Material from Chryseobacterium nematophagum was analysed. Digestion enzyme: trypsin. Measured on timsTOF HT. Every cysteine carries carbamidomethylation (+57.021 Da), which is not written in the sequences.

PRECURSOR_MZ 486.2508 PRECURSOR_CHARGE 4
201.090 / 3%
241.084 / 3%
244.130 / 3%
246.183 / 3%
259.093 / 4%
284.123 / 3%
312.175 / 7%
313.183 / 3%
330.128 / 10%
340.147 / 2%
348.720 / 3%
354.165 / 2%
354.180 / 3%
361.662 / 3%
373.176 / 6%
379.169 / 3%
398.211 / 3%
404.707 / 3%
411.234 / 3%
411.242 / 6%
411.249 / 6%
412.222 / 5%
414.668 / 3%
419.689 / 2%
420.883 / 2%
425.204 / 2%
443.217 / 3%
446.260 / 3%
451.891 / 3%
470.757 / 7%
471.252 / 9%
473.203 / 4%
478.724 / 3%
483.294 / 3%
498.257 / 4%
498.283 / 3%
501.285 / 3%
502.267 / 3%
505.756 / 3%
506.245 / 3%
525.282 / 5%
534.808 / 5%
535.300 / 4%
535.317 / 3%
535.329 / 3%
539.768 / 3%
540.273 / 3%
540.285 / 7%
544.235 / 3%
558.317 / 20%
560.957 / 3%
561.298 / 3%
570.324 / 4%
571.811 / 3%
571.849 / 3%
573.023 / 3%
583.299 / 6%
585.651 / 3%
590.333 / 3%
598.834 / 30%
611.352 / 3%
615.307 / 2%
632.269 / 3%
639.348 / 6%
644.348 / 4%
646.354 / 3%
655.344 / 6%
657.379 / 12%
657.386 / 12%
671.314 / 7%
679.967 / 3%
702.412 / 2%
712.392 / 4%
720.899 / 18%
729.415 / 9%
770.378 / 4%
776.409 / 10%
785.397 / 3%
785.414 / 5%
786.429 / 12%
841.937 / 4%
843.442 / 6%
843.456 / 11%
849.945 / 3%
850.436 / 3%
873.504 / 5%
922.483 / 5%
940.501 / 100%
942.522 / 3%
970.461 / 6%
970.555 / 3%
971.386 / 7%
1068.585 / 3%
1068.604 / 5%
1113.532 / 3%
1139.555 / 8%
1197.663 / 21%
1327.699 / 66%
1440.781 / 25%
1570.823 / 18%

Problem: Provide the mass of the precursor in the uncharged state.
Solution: Evaluating 4 × (m/z − 1.00728) gives 1940.974 Da.

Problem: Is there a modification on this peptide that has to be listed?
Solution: No.

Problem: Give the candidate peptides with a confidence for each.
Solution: ATAEELMGAKPGEVFVHR
Certainty: 99%

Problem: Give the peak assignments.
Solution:
312.175 → y2+
411.249 → y3+
558.317 → y4+
657.386 → y5+
786.429 → y6+
843.442 → y7+
940.501 → y8+
470.757 → y8++
1068.604 → y9+
534.808 → y9++
570.324 → y10++
598.834 → y11++
1327.699 → y12+
1440.781 → y13+
720.899 → y13++
785.414 → y14++
849.945 → y15++
244.130 → b3+
373.176 → b4+
615.307 → b6+
922.483 → y8-H2O+
655.344 → y12-H2O++
712.392 → y13-NH3++
776.409 → y14-H2O++
1139.555 → b12-NH3+
201.090 → int. AE
241.084 → int. EE-H2O
259.093 → int. EE
412.222 → int. KPGE
443.217 → int. AEEL

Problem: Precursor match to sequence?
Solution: Calculated m/z: 486.2517; error: -1.9 ppm.